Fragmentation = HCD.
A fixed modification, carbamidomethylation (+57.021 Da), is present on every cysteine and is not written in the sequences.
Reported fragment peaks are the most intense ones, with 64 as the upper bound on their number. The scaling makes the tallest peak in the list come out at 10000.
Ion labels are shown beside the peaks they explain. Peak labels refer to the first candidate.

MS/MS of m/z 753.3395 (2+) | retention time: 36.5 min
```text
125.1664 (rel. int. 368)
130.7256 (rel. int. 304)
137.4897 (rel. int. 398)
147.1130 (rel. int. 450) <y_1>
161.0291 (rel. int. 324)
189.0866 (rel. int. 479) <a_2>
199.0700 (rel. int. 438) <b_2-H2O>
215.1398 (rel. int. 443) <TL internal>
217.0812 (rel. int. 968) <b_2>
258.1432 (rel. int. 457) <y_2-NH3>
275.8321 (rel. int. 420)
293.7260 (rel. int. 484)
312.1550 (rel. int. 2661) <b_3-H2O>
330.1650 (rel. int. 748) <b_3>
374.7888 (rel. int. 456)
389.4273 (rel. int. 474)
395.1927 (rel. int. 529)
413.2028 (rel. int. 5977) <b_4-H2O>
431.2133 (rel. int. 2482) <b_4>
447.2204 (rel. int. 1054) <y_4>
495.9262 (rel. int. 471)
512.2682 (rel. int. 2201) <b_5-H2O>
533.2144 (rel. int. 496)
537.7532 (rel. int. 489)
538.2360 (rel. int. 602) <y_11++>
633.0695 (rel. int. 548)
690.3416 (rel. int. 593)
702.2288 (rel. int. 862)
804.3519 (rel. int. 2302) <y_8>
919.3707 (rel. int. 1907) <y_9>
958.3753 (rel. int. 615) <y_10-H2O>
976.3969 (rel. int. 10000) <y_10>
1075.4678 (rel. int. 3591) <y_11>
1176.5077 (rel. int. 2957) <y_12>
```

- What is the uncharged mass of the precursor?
  1504.664 Da = 2 × (m/z − 1.00728).

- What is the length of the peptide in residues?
  Residue count: 15.

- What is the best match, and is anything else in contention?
  DTLTVGDGGQDGDQK (very high)

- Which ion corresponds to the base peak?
  m/z 976.3969 = y_10; the last 10 residues (GDGGQDGDQK), charge 1+.

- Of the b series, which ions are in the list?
  b2, b3 and b4.

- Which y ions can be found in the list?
  y1, y4, y8, y9, y10, y11 and y12.

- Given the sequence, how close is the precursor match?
  From the calculated m/z, 753.3393, an error of +0.2 ppm follows.